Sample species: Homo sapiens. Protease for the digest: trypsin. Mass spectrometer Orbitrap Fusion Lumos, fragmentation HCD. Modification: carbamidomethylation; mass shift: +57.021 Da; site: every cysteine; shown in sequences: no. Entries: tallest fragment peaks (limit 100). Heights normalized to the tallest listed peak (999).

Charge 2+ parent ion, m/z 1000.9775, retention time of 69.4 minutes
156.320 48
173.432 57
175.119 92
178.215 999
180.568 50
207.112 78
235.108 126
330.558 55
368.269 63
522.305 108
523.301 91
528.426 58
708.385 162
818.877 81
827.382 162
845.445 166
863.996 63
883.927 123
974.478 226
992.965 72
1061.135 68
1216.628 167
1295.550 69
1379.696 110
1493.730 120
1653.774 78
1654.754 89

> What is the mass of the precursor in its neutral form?
The m/z less the proton mass (1.00728), all multiplied by 2, is 1999.940 Da.

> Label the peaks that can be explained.
* 175.12 = y(1)
* 522.31 = y(4)
* 708.39 = y(5)
* 845.45 = y(6)
* 974.48 = y(7)
* 1216.63 = y(8)
* 1379.70 = y(9)
* 1493.73 = y(10)
* 1653.77 = y(11)
* 827.38 = y(11)^2
* 883.93 = y(12)^2
* 235.11 = b(2)
* 818.88 = y(11)-17^2
* 207.11 = a(2)

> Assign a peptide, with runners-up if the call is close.
1. SFICNYK(gg)EHWFTVR 99%

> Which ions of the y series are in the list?
y1, y4, y5, y6, y7, y8, y9, y10, y11 and y12.